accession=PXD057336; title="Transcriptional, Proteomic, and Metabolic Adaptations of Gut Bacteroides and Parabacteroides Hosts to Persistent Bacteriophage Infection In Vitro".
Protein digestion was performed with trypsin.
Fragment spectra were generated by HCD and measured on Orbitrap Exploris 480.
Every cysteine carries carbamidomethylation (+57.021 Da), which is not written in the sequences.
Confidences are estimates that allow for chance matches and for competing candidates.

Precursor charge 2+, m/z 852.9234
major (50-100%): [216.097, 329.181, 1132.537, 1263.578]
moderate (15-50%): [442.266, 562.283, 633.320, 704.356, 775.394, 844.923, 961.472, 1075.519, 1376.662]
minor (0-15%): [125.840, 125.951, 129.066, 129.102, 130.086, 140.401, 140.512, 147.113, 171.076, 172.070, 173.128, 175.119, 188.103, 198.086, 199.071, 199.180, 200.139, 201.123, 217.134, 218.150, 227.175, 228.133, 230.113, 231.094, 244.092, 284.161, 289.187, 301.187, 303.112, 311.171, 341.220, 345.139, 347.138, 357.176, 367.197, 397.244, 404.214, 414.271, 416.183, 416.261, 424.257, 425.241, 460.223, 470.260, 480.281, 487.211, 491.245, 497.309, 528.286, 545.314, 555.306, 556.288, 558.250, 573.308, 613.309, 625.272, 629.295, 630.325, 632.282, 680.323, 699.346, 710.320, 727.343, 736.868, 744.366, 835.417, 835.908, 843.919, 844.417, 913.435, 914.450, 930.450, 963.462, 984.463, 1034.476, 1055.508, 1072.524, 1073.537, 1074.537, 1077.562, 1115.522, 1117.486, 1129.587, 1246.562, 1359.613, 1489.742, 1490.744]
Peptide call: TNLLMGNWAAAASDAAK
Estimated confidence: very high
Close rivals: n/a
Modified residues: none | Formula: C73H117N21O24S | Theoretical neutral mass: 1703.8301 Da | Intensity explained: 80% | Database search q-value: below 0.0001
Labelled peaks:
y1	147.113
y2	218.150
y3	289.187
y4	404.214
y5	491.245
y6	562.283
y7	633.320
y8	704.356
y9	775.394
y10	961.472
y11	1075.519
y12	1132.537
y13	1263.578
y14	1376.662
y15	1489.742
b2	216.097
b3	329.181
b4	442.266
b5	573.308
b6	630.325
b7	744.366
b8	930.450
b10	1072.524
y1-18	129.102
y1-17	130.086
y2-18	200.139
y2-17	201.123
y14-17(2+)	680.323
y15-17(2+)	736.868
b2-18	198.086
b2-17	199.071
b3-18	311.171
b4-18	424.257
b4-17	425.241
b7-17	727.343
b9-17	984.463
a2	188.103
a3	301.187
a4	414.271
a5	545.314
precursor-18(2+)	843.919
int GN	172.070
int LL-28	199.180
int LL	227.175
int NL	228.133
int AAS	230.113
int MGN	303.112
int NLL	341.220
int AASD	345.139
y15 isotope	1490.744